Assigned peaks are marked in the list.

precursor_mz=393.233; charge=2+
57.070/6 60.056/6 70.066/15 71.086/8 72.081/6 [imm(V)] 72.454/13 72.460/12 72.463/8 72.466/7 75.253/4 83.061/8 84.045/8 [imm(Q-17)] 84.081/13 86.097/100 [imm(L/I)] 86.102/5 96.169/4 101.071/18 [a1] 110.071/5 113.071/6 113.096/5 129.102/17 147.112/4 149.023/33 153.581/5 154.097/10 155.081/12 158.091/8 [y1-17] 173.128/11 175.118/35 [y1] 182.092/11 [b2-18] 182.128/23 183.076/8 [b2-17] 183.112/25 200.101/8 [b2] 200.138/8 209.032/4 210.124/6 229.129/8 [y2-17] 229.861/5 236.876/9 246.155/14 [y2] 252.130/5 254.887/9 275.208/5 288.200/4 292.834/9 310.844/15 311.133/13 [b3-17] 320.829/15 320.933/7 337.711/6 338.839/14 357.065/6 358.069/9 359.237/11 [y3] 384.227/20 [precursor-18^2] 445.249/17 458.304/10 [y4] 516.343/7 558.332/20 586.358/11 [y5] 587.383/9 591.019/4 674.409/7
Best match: QAQVIAR
Match probability: 0.95
Could also be: none close
Calculated mass: 784.4555 Da
Explained intensity: 38%
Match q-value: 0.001

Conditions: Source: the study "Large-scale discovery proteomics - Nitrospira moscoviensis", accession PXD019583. The biological material was derived from Nitrospira moscoviensis. Proteolysis: trypsin. Instrument: Q Exactive.